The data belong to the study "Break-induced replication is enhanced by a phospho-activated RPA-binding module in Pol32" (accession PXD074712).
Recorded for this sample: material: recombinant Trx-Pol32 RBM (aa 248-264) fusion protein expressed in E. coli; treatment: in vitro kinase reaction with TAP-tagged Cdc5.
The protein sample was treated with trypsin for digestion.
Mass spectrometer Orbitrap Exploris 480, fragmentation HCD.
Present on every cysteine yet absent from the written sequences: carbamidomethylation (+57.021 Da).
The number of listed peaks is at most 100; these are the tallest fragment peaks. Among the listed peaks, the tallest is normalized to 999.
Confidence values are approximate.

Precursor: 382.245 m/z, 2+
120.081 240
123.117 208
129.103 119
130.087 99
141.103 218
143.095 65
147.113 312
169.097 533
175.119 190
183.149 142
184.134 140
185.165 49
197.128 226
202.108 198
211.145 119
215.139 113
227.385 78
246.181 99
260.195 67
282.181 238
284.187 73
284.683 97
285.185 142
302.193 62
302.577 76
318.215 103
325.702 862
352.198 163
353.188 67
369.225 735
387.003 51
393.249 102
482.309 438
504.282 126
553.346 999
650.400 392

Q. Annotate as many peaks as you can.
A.
141.103,internal PA-CO
169.097,internal PA
175.119,y1
183.149,a2
211.145,b2
282.181,b3
325.702,y6^2+
352.198,y3-NH3
369.225,y3
482.309,y4
553.346,y5
650.400,y6

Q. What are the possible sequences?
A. LPALPPR (98%)